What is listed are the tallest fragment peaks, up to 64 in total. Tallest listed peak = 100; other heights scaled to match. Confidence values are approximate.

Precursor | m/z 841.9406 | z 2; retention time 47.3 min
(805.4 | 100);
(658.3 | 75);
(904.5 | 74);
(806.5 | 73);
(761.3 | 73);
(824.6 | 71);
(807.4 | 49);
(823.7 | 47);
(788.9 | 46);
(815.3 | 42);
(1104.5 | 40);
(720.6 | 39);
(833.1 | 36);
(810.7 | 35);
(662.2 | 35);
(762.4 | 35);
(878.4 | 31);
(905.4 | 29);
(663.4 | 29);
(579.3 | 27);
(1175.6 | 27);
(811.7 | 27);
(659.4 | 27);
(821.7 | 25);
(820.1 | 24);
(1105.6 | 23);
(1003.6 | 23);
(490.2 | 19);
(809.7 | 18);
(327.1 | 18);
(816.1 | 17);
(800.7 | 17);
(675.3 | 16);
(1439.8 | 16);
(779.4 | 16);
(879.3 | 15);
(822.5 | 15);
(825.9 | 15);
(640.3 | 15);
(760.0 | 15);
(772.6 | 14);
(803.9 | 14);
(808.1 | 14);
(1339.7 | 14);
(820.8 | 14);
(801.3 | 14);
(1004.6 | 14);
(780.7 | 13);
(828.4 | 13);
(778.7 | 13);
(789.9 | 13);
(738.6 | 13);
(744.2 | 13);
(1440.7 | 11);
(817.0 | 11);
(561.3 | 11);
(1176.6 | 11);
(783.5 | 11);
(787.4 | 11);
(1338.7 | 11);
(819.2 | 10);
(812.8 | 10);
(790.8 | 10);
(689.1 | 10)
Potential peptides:
* [Carbamidomethyl]-SVTYATVVFPGGDKGK, likely
Measured neutral mass: 1681.867 Da
Peak labels: 658.3 = y(7); 805.4 = y(8); 904.5 = y(9); 1003.6 = y(10); 1104.5 = y(11); 1175.6 = y(12); 1338.7 = y(13); 1439.8 = y(14); 720.6 = y(14)^2; 579.3 = b(5); 779.4 = b(7); 878.4 = b(8); 640.3 = y(7)-18; 787.4 = y(8)-18; 327.1 = b(3)-18; 490.2 = b(4)-18; 662.2 = b(6)-18; 761.3 = b(7)-18; 561.3 = y(6) or b(5)-18; 833.1 = p-18^2; 659.4 = y(7)+i; 762.4 = b(7)-18+i; 879.3 = b(8)+i; 905.4 = y(9)+i; 1004.6 = y(10)+i; 1105.6 = y(11)+i; 1176.6 = y(12)+i; 1440.7 = y(14)+i

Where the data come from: The proteins underwent trypsin digestion. Fragmentation: CID. Fragment masses are of low resolution, good to about 0.5 m/z.